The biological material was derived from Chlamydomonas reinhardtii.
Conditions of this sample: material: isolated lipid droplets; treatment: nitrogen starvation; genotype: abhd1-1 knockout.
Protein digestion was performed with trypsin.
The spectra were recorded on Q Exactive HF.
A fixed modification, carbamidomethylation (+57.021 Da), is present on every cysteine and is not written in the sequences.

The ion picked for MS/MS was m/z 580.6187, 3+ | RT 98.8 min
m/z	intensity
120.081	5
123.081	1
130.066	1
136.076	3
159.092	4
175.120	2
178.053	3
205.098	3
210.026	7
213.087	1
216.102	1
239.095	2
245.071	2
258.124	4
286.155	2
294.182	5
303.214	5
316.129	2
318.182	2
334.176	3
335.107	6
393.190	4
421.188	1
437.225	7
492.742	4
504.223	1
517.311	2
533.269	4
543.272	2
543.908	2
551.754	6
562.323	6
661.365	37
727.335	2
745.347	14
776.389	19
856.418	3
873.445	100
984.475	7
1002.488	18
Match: FGLYAWEPDGSVDRK - very high
Error: +1.6 ppm
Matched intensity: 76%
Bonds covered: 8 of 14
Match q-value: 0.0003
Source protein: Glycoside hydrolase (CHLRE_03g171050v5, A0A2K3DX29)
Precursor neutral mass: 1738.834 Da
Stretches of unproven order: F1-G2, Y4-W6, G10-S11, V12-D13, R14-K15
Fragment matches: immonium F 120.081, immonium Y 136.076, immonium W 159.092, b2 205.098, internal PD 213.087, internal AW 258.124, y2 303.214, internal WE 316.129, b3 318.182, internal GLY 334.176, internal YAW 421.188, y8²⁺ 437.225, y9-H2O²⁺ 492.742, y4 517.311, y6 661.365, y7 776.389, y8-NH3 856.418, y8 873.445, y9-H2O 984.475, y9 1002.488